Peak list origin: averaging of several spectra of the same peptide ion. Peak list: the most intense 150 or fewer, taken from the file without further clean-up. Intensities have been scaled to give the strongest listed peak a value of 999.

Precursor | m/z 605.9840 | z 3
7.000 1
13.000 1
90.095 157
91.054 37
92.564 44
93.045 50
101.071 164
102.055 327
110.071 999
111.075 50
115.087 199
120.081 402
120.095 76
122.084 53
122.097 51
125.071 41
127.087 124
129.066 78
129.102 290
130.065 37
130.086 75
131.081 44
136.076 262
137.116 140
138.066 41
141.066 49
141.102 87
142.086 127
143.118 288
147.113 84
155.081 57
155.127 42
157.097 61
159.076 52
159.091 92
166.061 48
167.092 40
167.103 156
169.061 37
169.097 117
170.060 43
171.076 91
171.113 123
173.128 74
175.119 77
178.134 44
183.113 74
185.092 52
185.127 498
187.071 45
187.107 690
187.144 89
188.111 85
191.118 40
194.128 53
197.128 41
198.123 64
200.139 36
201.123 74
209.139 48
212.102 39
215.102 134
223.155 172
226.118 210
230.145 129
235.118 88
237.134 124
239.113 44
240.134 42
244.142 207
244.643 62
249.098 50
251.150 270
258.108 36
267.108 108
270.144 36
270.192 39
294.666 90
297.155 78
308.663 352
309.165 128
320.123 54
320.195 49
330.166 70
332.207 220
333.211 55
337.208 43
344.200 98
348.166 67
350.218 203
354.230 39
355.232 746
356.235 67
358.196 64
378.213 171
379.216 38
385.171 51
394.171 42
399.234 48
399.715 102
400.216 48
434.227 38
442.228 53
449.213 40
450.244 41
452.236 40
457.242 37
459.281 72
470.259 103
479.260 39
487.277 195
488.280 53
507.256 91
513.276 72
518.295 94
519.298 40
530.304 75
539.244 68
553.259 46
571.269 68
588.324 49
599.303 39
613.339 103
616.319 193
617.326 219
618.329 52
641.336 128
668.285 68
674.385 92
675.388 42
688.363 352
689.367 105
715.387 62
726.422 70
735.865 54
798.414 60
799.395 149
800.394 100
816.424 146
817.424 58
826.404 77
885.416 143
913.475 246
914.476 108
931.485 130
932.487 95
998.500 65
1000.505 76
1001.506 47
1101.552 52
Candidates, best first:
1. HLVHEVTSPQAFDGLR(+10): near certain, 99%
Mods: a heavy SILAC label on R16
Calculated mass: 1814.9303 Da
Fragment assignments: imm(H) = 110.071 | y3 = 355.232 | y1 = 185.127 | imm(F) = 120.081 | y6 = 688.363 | b5^2+ = 308.663 | imm(E) = 102.055 | internal-GL-CO = 143.118 | b2 = 251.150 | y8 = 913.475 | b3-H2O = 332.207 | y5 = 617.326 | internal-PQ = 226.118 | b4^2+ = 244.142 | b3 = 350.218 | b4 = 487.277 | b5 = 616.319 | a2 = 223.155 | imm(Q) = 101.071 | y7-NH3 = 799.395 | b5^2+ 13C = 309.165 | internal-VH = 237.134 | internal-GL = 171.113 | internal-HE = 267.108 | y8 13C = 914.476 | y6 13C = 689.367 | y4 = 470.259 | b7-H2O^2+ = 399.715 | y7-NH3 13C = 800.394 | internal-PQA = 297.155 | internal-VT = 201.123 | internal-VT-H2O = 183.113 | internal-VT-CO = 173.128 | a4 = 459.281 | internal-EVT = 330.166 | y3 13C = 356.235 | internal-PQ-CO = 198.123 | b6^2+ = 358.196 | b4^2+ 13C = 244.643 | b6 = 715.387 | internal-SP-CO = 157.097 | b3-H2O 13C = 333.211 | internal-FDG = 320.123 | b4 13C = 488.280 | internal-SP = 185.092 | y5 13C = 618.329 | y10 = 1101.552 | internal-HE-H2O = 249.098 | imm(H) 13C = 111.075 | a5 = 588.324 | b7-H2O^2+ 13C = 400.216 | internal-VH-CO = 209.139 | internal-HE-CO = 239.113 | b8^2+ = 452.236 | internal-LVHE = 479.260 | y8^2+ = 457.242

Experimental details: The sample is from Escherichia coli. The fragmentation method was HCD.